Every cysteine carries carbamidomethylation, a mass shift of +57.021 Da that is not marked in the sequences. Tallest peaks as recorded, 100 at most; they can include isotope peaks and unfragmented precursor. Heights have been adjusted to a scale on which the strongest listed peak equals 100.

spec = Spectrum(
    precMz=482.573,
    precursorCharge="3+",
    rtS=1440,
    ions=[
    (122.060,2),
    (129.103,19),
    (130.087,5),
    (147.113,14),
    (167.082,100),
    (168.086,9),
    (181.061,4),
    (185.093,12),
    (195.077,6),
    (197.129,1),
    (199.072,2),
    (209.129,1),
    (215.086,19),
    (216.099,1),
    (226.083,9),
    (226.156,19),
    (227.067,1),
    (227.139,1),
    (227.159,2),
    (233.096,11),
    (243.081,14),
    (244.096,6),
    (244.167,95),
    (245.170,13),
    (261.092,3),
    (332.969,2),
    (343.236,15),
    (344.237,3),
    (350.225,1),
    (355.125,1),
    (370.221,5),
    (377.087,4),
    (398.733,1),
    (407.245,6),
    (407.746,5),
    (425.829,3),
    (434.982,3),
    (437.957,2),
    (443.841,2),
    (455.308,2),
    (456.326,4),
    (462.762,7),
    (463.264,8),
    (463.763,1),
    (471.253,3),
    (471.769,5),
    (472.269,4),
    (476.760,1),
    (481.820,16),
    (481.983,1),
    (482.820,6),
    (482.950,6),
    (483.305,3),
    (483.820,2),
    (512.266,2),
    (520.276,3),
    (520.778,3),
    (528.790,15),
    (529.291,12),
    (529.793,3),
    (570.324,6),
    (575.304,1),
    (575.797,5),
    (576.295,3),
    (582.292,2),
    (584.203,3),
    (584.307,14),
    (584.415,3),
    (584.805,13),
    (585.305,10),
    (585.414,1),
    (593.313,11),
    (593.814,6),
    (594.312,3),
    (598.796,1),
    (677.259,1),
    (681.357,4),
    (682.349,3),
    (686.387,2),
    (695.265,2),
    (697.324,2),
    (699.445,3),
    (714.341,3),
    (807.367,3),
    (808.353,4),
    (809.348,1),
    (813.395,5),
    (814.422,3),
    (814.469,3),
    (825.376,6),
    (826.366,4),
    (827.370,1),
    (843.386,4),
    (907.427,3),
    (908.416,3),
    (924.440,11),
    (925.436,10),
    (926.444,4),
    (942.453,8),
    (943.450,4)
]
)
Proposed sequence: EMENENDKIVPK
Probability: 99%
Next best: -
Mods: none; Molecular formula: C60H100N16O23S; Calculated monoisotopic mass: 1444.6868 Da; Matched intensity: 50%; Bonds covered: 9 of 11; Neutral mass: 1444.697 Da; Order not shown by the fragments: E1-M2, K8-I9
Fragment annotation: y1-H2O at 129.10 | y1-NH3 at 130.09 | y1 at 147.11 | y2-H2O at 226.16 | y2-NH3 at 227.14 | y2-H2O isotope at 227.16 | a2 at 233.10 | b2-H2O at 243.08 | y2 at 244.17 | y2 isotope at 245.17 | b2 at 261.09 | y3 at 343.24 | y3 isotope at 344.24 | y6(2+) at 350.23 | y7-NH3(2+) at 398.73 | y7(2+) at 407.25 | y7(2+) isotope at 407.75 | y8-H2O(2+) at 462.76 | y8-H2O(2+) isotope at 463.26 | y8-H2O(2+) 2nd isotope at 463.76 | y8(2+) at 471.77 | y8(2+) isotope at 472.27 | y9-NH3(2+) at 520.28 | y9-NH3(2+) isotope at 520.78 | y9(2+) at 528.79 | y9(2+) isotope at 529.29 | y9(2+) 2nd isotope at 529.79 | y10-H2O(2+) at 584.31 | y5 at 584.42 | y10-H2O(2+) isotope at 584.81 | y10-H2O(2+) 2nd isotope at 585.31 | y5 isotope at 585.41 | y10(2+) at 593.31 | y10(2+) isotope at 593.81 | y10(2+) 2nd isotope at 594.31 | y6 at 699.45

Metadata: Species sampled: Homo sapiens. For these spectra the fragmentation method was HCD.